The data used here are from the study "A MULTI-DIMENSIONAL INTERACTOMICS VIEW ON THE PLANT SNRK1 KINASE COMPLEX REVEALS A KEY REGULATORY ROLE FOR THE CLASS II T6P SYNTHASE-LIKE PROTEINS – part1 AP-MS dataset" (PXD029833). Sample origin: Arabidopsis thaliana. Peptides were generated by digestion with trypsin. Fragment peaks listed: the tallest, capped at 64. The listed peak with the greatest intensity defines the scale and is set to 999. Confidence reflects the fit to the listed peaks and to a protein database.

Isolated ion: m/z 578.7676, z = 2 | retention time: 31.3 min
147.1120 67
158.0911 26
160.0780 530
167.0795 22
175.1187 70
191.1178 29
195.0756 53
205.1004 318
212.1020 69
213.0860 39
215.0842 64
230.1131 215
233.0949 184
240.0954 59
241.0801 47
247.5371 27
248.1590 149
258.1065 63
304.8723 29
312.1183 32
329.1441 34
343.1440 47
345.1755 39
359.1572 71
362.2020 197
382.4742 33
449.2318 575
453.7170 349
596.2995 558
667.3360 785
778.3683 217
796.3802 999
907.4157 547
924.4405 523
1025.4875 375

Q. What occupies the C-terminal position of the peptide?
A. Lysine, written K.

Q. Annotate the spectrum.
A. {"147.11": "y1", "248.16": "y2", "362.20": "y3", "449.23": "y4", "596.30": "y5", "667.34": "y6", "796.38": "y7", "924.44": "y8", "1025.49": "y9", "233.09": "b2", "345.18": "y3-NH3", "778.37": "y7-H2O", "907.42": "y8-NH3", "453.72": "y8-H2O^2", "215.08": "b2-H2O", "343.14": "b3-H2O", "205.10": "a2", "212.10": "internal TQ-H2O", "230.11": "internal TQ", "240.10": "internal QE-H2O", "258.11": "internal QE", "329.14": "internal QEA", "359.16": "internal TQE"}

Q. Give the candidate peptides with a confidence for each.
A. MTQEAFSNTK
Reliability: confident, 99%

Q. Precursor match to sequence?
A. The m/z calculates to 578.7688, so the error is -2.1 ppm.

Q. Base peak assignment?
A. The ion at m/z 796.3802 is y7, corresponding to the last 7 residues (EAFSNTK), charge 1+.

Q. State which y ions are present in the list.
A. y1, y2, y3, y4, y5, y6, y7, y8 and y9.

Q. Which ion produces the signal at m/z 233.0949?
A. Peak m/z 233.0949 -> b2: the first 2 residues (MT), charge 1+.